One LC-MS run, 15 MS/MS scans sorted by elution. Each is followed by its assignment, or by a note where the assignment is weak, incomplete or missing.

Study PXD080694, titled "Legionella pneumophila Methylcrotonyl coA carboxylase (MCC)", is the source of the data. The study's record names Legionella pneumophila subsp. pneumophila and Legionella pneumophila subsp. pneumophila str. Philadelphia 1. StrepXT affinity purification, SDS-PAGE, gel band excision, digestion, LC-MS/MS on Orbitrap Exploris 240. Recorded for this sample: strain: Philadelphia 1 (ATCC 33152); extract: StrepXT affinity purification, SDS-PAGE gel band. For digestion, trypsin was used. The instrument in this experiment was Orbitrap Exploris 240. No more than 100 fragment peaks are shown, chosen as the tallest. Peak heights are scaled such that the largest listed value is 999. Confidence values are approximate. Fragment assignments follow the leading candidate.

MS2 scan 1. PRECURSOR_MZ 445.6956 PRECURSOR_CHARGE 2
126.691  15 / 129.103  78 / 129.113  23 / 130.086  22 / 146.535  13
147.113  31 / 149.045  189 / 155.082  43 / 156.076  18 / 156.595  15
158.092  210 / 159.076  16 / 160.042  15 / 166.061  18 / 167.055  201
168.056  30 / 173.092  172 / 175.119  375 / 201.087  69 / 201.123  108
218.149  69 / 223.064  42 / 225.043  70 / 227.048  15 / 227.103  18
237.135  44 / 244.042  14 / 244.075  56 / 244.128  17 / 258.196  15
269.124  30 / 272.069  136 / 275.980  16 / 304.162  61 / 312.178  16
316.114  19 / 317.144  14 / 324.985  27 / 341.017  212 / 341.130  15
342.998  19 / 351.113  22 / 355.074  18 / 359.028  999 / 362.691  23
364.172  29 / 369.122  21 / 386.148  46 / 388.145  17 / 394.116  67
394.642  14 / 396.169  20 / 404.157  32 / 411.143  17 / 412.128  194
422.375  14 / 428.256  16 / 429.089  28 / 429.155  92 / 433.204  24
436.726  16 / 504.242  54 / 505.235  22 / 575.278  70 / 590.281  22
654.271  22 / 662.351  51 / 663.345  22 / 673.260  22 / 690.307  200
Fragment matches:
y1 +R	175.119
y2 +E	304.162
y3 +E	433.204
y4 +A	504.242
y5 +A	575.278
y6 +D	690.307
b2 +AE	201.087
b3 +D	316.114
y1-NH3	158.092
a2	173.092
immonium R	129.113
Best hit: AEDAAEER
Probability: 0.99

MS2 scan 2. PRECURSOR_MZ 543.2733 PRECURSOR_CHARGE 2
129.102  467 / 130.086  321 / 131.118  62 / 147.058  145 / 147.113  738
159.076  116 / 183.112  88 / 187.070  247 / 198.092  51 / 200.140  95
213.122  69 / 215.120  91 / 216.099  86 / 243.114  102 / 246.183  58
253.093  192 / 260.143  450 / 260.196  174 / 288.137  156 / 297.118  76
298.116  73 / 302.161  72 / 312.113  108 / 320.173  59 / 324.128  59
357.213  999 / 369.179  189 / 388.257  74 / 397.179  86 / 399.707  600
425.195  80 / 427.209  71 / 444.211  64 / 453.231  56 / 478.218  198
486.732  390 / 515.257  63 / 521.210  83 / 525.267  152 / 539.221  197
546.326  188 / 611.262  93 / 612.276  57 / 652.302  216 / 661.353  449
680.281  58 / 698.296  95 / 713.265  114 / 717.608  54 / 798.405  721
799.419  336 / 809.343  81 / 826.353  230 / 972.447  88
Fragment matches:
y1 +K	147.113
y2 +I	260.196
y3 +Q	388.257
y5 +AS	546.326
y6 +D	661.353
y7 +H	798.405
y7++	399.707
y8 +C[+71.0371]	972.447
y8++	486.732
b2 +LC[+71.0371]	288.137
b3 +H	425.195
b5 +DA	611.262
b6 +S	698.296
b7 +Q	826.353
y1-H2O	129.102
y1-NH3	130.086
y8-NH3++	478.218
b6-H2O	680.281
a2	260.143
int AS	159.076
int DA	187.070
int SQ	216.099
int HD	253.093
int C[+71.0371]H	312.113
int HDA	324.128
Best hit: LC[+71.0371]HDASQIK
Probability: 0.90

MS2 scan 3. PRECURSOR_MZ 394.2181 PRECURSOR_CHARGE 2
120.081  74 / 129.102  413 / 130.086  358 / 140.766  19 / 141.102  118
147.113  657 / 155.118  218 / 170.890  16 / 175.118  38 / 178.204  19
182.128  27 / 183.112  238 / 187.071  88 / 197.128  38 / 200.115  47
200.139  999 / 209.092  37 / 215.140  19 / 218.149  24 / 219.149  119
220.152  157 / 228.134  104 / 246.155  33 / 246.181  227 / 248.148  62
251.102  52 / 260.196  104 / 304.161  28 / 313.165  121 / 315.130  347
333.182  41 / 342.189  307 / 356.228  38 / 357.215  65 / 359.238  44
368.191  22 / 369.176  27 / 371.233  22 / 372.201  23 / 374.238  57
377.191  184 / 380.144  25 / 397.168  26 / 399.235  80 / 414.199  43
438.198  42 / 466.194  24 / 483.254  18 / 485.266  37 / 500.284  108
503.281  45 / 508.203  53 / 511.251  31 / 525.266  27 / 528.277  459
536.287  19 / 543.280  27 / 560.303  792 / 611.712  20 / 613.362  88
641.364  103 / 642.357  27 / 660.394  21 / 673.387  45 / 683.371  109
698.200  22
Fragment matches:
y1 +K	147.113
y2 +V	246.181
y3 +Q	374.238
y4 +E	503.281
y5 +G	560.303
y6 +I	673.387
b2 +NI	228.134
b4 +GE	414.199
y1-H2O	129.102
y1-NH3	130.086
y3-H2O	356.228
y3-NH3	357.215
y4-H2O	485.266
y5-NH3	543.280
b4-NH3	397.168
a2	200.139
int GE	187.071
int GEQ	315.130
Best hit: NIGEQVK
Probability: 0.99

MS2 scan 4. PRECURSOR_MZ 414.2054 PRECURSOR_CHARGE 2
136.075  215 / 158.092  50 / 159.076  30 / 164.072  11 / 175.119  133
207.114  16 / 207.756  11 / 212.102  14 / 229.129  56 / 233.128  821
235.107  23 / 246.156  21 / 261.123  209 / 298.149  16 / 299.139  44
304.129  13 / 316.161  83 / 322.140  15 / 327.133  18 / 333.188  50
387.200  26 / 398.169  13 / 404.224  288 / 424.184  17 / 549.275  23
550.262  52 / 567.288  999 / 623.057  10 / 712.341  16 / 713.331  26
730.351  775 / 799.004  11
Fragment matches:
y1 +R	175.119
y2 +A	246.156
y3 +S	333.188
y4 +A	404.224
y5 +Y	567.288
y6 +Y	730.351
b2 +PY	261.123
b3 +Y	424.184
y1-NH3	158.092
y2-NH3	229.129
y3-NH3	316.161
y4-NH3	387.200
y5-H2O	549.275
y5-NH3	550.262
y6-H2O	712.341
y6-NH3	713.331
a2	233.128
int AS	159.076
int YA-CO	207.114
int YA	235.107
int YY-CO	299.139
int YAS-H2O	304.129
int YAS	322.140
int YY	327.133
int YYA	398.169
immonium Y	136.075
Best hit: PYYASAR
Probability: 0.99

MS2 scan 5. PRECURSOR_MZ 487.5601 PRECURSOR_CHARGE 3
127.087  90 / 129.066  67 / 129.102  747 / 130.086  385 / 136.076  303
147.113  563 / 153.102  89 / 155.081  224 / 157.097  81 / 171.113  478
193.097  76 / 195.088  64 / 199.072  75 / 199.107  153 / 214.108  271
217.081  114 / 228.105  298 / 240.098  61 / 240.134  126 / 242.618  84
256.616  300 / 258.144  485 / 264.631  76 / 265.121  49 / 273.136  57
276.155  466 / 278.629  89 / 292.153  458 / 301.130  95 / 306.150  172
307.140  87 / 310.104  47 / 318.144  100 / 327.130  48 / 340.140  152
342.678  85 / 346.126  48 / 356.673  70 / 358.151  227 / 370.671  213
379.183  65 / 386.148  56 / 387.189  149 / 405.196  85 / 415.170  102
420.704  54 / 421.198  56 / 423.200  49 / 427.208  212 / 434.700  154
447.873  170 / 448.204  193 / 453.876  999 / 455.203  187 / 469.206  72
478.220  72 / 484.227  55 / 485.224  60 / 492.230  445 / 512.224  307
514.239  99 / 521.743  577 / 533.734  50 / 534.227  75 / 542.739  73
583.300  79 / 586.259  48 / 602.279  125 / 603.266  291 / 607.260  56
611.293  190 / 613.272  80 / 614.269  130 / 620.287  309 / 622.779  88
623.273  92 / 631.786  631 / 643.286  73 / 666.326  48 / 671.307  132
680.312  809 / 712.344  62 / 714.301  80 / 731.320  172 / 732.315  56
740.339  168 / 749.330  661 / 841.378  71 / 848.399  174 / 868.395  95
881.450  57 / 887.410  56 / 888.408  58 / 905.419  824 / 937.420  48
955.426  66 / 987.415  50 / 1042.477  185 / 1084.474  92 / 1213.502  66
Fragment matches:
y1 +K	147.113
y2 +E	276.155
y3 +E	405.196
y4 +S	492.230
y5 +Q	620.287
y6 +E	749.330
y7 +V	848.399
y8 +G	905.419
y9 +H	1042.477
y9++	521.743
y11++ +GY	631.786
y12++ +P	680.312
y12+++	453.876
b2 +TP	199.107
b5++ +GYH	278.629
b6 +G	613.272
b6++	307.140
b7 +V	712.344
b7++	356.673
b8 +E	841.378
b8++	421.198
b9++ +Q	485.224
y1-H2O	129.102
y1-NH3	130.086
y2-H2O	258.144
y3-H2O	387.189
y5-H2O	602.279
y6-H2O	731.320
y8-H2O	887.410
y11-H2O++	622.779
y11-NH3++	623.273
y12-H2O++	671.307
a2	171.113
int PG-CO	127.087
int PG	155.081
int GV	157.097
int HG	195.088
int SE-H2O	199.072
int SE	217.081
int YH-CO	273.136
int YH	301.130
int PGY	318.144
int SEE	346.126
int GYH	358.151
int GYHG	415.170
int HGVE	423.200
int PGYH	455.203
int PGYHG	512.224
int PGYHGV	611.293
immonium Y	136.076
y8-H2O isotope	888.408
Best hit: TPGYHGVEQSEEK
Probability: 0.99

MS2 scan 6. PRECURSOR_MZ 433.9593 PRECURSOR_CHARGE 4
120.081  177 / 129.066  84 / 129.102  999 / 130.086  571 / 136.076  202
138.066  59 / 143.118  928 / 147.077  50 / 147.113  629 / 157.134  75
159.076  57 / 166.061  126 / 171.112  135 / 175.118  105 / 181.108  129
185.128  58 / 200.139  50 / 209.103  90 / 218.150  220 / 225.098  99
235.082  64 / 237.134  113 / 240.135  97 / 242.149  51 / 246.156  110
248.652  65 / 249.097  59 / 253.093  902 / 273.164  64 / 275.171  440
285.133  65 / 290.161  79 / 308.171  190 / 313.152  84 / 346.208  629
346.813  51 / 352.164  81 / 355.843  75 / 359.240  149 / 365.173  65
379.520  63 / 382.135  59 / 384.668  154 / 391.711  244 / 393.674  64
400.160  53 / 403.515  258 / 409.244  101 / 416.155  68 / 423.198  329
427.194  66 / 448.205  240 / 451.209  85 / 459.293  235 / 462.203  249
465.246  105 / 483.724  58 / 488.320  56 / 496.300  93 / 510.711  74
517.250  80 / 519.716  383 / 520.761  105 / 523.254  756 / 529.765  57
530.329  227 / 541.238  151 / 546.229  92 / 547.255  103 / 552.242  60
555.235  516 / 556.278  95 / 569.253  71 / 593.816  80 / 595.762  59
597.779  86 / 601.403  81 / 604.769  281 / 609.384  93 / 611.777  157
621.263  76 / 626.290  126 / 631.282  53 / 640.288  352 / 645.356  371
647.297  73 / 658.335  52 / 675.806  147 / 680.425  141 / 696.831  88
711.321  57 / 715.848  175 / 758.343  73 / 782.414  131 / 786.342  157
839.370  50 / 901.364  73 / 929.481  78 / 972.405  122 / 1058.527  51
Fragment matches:
y1 +R	175.118
y2 +A	246.156
y3 +L	359.240
y4 +H	496.300
y4++	248.652
y5 +L	609.384
y6 +A	680.425
y7++ +H	409.244
y7+++	273.164
b2 +DH	253.093
b3 +Y	416.155
b2-H2O	235.082
a2	225.098
immonium Y	136.076
Best hit: DHYAENDAHALHLAR
Probability: 0.90

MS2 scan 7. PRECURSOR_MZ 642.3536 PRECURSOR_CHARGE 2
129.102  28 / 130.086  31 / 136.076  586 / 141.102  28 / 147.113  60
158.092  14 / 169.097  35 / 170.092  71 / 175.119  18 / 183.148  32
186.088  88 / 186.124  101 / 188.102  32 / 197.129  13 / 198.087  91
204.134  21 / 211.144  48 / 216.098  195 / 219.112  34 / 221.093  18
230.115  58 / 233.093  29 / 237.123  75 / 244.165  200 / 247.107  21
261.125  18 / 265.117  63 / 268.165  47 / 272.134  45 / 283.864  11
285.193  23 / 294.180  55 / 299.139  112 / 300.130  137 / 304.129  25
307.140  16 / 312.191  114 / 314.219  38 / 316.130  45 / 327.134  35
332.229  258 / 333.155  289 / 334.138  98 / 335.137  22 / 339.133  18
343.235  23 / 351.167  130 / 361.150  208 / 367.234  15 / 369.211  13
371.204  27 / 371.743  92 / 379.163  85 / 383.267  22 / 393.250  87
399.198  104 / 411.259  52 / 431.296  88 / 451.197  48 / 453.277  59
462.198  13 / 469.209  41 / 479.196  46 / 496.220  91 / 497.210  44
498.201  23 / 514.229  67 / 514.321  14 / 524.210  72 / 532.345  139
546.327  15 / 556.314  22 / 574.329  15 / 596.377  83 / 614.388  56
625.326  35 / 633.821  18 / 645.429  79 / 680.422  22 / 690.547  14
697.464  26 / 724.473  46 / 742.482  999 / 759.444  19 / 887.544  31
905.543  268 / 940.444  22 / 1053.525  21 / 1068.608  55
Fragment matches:
y1 +K	147.113
y2 +K[+57.0215]	332.229
y3 +V	431.296
y4 +T	532.345
y5 +L	645.429
y6 +P	742.482
y6++	371.743
y7 +Y	905.543
y7++	453.277
y8 +Y	1068.608
b3 +GGT	216.098
b4 +Y	379.163
y1-H2O	129.102
y1-NH3	130.086
y2-H2O	314.219
y6-H2O	724.473
b3-H2O	198.087
b4-H2O	361.150
b5-H2O	524.210
a3	188.102
a4	351.167
int PL-CO	183.148
int PL	211.144
int TY-CO	237.123
int TY-H2O	247.107
int YP	261.125
int TY	265.117
int VK[+57.0215]	285.193
int PLT-H2O	294.180
int YY-CO	299.139
int PLT	312.191
int YY	327.134
int PLTV	411.259
int PLTVK[+57.0215]	596.377
immonium Y	136.076
Best hit: GGTYYPLTVK[+57.0215]K
Probability: 0.75

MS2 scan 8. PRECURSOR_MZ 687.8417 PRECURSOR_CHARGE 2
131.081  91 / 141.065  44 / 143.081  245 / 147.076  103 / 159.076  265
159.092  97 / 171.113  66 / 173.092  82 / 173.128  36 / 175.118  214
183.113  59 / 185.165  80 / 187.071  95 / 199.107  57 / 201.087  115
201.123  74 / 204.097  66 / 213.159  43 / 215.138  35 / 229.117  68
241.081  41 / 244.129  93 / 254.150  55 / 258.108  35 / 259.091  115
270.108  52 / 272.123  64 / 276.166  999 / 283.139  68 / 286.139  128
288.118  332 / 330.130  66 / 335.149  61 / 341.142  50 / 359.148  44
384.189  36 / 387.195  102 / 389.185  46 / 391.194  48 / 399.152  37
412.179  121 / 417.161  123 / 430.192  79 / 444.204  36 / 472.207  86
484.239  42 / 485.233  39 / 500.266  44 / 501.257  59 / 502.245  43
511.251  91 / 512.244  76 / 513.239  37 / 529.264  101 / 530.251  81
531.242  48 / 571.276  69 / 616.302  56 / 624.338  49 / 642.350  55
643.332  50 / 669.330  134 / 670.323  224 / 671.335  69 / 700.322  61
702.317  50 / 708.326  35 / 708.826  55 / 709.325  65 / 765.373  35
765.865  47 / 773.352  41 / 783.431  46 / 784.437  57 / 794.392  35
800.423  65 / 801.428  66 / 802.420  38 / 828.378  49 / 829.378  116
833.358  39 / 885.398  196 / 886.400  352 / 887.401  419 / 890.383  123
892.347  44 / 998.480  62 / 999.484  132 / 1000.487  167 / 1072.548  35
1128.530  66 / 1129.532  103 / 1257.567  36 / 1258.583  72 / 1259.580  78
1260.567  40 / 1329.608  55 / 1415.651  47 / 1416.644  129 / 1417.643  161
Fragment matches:
y2 +GA	147.076
y3 +G	204.097
b2 +AA	143.081
b3 +T	244.129
b5 +GE	430.192
b6 +V	529.264
b7 +I	642.350
b9 +SA	800.423
b4-H2O	283.139
b5-H2O	412.179
b6-H2O	511.251
b7-H2O	624.338
b9 isotope	801.428
Best hit: AATGEVISAEELGGA
Probability: 0.90

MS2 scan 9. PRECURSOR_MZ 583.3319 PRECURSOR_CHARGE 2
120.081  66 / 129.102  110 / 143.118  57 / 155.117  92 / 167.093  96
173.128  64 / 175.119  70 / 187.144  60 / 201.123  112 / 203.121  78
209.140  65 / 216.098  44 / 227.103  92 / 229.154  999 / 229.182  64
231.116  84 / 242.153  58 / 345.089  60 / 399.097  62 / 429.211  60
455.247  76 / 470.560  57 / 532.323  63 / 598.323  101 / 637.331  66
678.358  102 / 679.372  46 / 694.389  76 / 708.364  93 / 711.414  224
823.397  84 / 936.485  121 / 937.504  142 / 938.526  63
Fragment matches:
y2 +PL	229.154
y4 +PE	455.247
b5	598.323
b6 +I	711.414
b8 +PE	937.504
b6-NH3	694.389
int PE	227.103
Best hit: KNNQLIPEPL
Probability: 0.65

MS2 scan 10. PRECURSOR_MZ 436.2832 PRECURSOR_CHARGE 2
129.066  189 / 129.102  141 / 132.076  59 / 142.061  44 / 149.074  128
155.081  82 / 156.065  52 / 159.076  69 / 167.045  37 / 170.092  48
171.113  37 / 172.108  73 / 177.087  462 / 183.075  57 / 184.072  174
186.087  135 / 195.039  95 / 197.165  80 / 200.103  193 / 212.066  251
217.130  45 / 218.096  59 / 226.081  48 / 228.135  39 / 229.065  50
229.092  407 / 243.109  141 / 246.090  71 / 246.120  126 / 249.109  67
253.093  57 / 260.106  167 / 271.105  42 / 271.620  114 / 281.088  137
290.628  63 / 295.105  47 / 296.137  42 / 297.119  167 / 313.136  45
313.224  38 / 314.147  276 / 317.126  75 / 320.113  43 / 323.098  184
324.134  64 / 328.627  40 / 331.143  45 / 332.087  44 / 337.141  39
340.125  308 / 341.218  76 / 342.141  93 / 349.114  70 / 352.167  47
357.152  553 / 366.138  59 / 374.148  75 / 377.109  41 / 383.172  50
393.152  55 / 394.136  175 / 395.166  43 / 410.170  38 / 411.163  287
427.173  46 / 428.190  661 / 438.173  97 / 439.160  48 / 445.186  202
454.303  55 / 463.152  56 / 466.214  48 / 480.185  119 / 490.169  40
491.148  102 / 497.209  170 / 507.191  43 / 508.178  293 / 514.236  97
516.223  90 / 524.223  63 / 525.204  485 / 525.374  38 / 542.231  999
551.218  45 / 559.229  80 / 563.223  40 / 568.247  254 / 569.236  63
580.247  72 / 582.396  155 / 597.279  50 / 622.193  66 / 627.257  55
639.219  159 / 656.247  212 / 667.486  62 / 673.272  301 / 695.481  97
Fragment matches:
y2 +SA	177.087
b5	525.374
b6 +G	582.396
b7 +L	695.481
y2-H2O	159.076
a7	667.486
Best hit: KILGLGLSA
Probability: 0.30

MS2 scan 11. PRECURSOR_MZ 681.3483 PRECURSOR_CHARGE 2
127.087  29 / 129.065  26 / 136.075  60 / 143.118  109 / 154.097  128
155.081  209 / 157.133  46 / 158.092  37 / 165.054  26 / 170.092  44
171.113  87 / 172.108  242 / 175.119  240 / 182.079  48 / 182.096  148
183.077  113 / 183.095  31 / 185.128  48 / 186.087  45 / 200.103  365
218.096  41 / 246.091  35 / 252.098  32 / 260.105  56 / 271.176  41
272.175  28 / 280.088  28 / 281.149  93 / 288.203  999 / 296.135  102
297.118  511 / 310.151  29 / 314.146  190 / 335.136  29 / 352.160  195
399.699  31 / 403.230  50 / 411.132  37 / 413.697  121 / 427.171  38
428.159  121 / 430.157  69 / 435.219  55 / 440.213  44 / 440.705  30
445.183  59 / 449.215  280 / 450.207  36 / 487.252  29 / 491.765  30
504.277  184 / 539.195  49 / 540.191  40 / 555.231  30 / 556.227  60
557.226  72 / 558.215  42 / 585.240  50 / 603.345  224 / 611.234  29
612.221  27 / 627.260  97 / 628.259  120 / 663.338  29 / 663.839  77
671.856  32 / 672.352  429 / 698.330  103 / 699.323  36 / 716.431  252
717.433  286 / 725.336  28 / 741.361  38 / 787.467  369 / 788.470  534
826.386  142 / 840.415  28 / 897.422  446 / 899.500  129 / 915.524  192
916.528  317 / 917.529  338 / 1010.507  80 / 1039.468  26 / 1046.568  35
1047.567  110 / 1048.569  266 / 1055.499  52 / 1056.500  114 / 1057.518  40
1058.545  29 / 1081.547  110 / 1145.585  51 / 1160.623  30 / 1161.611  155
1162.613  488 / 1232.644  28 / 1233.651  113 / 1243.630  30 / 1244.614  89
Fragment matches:
y1 +Y	182.079
y2 +V	281.149
b3 +TAH	310.151
b6 +SMG	585.240
b7 +I	698.330
b8 +Q	826.386
b8++	413.697
b9 +A	897.422
b9++	449.215
b10 +I	1010.507
b11 +A	1081.547
b2-H2O	155.081
b9-H2O++	440.213
b9-NH3++	440.705
b12-H2O	1162.613
int AHS	296.135
immonium Y	136.075
Best hit: TAHSMGIQAIAVY
Probability: 0.99

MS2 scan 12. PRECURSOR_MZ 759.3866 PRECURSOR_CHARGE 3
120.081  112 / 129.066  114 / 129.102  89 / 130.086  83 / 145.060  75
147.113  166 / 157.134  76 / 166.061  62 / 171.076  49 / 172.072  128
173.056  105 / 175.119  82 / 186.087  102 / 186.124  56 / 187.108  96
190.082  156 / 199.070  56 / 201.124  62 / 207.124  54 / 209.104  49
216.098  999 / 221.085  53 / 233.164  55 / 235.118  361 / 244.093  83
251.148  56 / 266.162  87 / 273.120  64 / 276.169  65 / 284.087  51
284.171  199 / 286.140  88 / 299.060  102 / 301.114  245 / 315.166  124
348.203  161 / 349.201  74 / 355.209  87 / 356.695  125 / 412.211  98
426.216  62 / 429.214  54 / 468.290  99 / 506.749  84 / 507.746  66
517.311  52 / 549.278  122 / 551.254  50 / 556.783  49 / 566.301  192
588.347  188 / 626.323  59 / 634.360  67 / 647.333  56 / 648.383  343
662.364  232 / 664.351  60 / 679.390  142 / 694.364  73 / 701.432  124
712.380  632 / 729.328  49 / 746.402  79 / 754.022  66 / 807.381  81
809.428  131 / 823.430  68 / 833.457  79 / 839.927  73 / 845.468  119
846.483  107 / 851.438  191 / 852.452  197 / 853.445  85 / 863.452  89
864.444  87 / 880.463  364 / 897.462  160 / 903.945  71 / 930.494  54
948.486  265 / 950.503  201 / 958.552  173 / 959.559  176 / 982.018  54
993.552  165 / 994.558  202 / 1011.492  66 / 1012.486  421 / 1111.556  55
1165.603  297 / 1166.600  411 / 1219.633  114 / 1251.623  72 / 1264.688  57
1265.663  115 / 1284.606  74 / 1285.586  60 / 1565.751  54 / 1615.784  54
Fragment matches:
y1 +K	147.113
y2 +H	284.171
y3 +A	355.209
y4 +L	468.290
y6 +PM[+15.9949]	712.380
y6++	356.695
y8 +GQ	897.462
y9 +N[+0.9840]	1012.486
y9++	506.749
y10 +V	1111.556
y16++	864.444
b2 +TN	216.098
b3 +V	315.166
b5 +PH	549.278
b6 +I	662.364
b7 +F	809.428
b8 +A	880.463
b9 +I	993.552
b11 +GD	1165.603
y1-H2O	129.102
y1-NH3	130.086
y2-H2O	266.162
y6-CH4SO	648.383
y9-CH4SO	948.486
b2-NH3	199.070
b8-NH3	863.452
int IGD	286.140
int N[+0.9840]GQ	301.114
int PHI	348.203
int PM[+15.9949]LA	429.214
int PHIFAI	679.390
immonium F	120.081
b9 isotope	994.558
b11 isotope	1166.600
Best hit: TNVPHIFAIGDVN[+0.9840]GQPM[+15.9949]LAHK
Probability: 0.90
Other possibilities: TNVPHIFAIGDVN[+0.9840]GQP[+15.9949]MLAHK (confidence 0.10)
Positional isomers that this scan does not fully resolve.

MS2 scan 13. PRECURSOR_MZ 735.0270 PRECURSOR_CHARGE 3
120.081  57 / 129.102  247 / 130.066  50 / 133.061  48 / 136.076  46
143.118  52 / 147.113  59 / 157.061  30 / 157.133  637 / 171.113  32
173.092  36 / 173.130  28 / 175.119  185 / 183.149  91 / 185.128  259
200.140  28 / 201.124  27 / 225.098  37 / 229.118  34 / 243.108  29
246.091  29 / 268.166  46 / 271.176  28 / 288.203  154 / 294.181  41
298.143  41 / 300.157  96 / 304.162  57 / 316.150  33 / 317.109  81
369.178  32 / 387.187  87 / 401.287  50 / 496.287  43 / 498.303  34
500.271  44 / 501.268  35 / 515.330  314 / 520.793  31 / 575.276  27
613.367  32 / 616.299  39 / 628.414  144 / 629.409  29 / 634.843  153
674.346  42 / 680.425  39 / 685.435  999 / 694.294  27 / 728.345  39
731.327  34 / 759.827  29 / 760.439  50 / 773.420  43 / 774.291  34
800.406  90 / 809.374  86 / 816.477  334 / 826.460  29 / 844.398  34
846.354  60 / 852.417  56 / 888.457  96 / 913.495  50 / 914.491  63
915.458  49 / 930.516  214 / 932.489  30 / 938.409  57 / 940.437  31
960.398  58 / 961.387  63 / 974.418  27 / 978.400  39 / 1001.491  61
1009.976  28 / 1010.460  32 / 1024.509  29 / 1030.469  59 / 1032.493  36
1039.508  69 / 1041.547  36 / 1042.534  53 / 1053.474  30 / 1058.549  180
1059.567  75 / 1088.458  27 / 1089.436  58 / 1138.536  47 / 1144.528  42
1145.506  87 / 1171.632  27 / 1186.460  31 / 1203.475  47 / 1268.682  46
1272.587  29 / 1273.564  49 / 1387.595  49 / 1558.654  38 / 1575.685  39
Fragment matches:
y1 +R	175.119
y2 +L	288.203
y3 +I	401.287
y4 +N	515.330
y5 +I	628.414
y6 +G	685.435
y7 +M	816.477
y8 +N	930.516
y18++	1009.976
b2 +AL	185.128
b3 +D	300.157
b4 +S	387.187
b5 +L	500.271
b10	1030.469
b12 +DQ	1273.564
b13 +N	1387.595
b14++ +M	759.827
y2-NH3	271.176
y4-NH3	498.303
y8-NH3	913.495
y9-NH3	1041.547
b4-H2O	369.178
a2	157.133
int GI-CO	143.118
int GI	171.113
int SL-CO	173.130
int SL	201.124
int LD	229.118
int QN	243.108
int NM	246.091
int LDS	316.150
Best hit: ALDSLKGDN[+0.9840]DDQNMGINILR
Probability: 0.60
Other possibilities: ALDSLKGDNDDQ[+0.9840]NMGINILR (confidence 0.40)
Positional isomers that this scan does not fully resolve.

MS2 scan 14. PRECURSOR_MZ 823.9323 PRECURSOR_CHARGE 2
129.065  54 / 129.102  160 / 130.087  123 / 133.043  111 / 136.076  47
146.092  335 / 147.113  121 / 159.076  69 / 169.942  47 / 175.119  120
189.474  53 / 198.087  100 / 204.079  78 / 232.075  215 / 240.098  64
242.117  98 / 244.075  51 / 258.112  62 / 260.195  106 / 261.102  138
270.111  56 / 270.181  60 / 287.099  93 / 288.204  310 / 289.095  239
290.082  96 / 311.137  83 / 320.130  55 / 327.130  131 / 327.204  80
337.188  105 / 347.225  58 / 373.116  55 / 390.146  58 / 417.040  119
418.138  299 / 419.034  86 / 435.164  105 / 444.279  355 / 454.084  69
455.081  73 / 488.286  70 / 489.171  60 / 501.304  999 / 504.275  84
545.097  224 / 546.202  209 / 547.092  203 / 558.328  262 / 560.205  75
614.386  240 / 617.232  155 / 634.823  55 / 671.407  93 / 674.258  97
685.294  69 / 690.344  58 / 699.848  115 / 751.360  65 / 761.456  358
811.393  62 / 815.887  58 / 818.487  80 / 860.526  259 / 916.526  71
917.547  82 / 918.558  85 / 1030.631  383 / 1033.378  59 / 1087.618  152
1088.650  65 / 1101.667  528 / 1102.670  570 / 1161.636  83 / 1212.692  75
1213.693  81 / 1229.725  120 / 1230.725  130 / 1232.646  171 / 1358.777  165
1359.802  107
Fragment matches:
y1 +K	147.113
y2 +I	260.195
y3 +S	347.225
y4 +P	444.279
y5 +G	501.304
y6 +I	614.386
y7 +F	761.456
y8 +V	860.526
y10 +GI	1030.631
y11 +A	1101.667
y12 +Q	1229.725
y13 +E	1358.777
b1 +[+57.0215]-A	129.065
b2 +C[+57.0215]	289.095
b3 +E	418.138
b4 +Q	546.202
b5 +A	617.232
b6 +G	674.258
y1-H2O	129.102
y1-NH3	130.087
y12-NH3	1212.692
a2	261.102
a3	390.146
int GIV	270.181
int C[+57.0215]E	290.082
immonium C(cam)	133.043
y11 isotope	1102.670
y12-NH3 isotope	1213.693
y12 isotope	1230.725
Best hit: [+57.0215]-AC[+57.0215]EQAGIVFIGPSIK
Probability: 0.85

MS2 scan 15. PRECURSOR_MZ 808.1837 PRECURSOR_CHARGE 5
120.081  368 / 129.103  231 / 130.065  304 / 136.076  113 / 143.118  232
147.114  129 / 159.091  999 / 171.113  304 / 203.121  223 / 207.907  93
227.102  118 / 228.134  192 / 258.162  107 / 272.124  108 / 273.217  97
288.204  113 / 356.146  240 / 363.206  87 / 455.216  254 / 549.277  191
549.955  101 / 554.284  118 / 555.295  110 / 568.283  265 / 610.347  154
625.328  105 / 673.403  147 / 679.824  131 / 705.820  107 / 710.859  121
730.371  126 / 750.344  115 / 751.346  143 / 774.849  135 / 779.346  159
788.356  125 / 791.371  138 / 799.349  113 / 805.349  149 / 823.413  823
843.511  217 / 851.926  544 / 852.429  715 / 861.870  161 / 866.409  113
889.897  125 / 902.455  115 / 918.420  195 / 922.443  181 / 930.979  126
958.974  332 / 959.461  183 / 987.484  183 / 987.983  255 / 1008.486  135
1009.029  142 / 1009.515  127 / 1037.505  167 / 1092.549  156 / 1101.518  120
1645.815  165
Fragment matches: no ion series assigned
Best hit: unassigned